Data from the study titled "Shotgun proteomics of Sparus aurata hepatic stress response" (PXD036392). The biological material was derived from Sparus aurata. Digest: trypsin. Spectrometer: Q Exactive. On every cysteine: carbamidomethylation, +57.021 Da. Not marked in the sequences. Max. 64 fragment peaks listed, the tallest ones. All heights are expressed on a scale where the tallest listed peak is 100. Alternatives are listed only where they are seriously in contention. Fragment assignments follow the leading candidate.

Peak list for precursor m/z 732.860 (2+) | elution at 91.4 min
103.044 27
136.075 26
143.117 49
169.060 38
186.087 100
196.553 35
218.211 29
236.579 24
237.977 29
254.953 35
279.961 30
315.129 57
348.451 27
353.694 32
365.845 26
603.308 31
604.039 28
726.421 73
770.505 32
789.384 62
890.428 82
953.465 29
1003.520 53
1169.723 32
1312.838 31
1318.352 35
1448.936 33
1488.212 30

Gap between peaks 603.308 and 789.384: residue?
The difference is 186.076, which corresponds to tryptophan (W), residue mass 186.079.

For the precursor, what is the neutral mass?
The value is 1463.705 Da, the product of (m/z − 1.00728) and 2.

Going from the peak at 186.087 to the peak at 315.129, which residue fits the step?
The interval measures 129.042 and matches glutamate (E), residue mass 129.043.

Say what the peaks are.
y5 = 603.31; y6 +W = 789.38; y7 +T = 890.43; y8 +L = 1003.52; b2 +GQ = 186.09; b3 +E = 315.13; b2-NH3 = 169.06

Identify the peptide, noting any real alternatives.
1. GQEFLTWNDVQK, probability 0.99

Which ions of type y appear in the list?
y5, y6, y7 and y8.

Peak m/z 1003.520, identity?
The peak at m/z 1003.520 is y8: the last 8 residues (LTWNDVQK), charge 1+.

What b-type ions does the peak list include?
b2 and b3.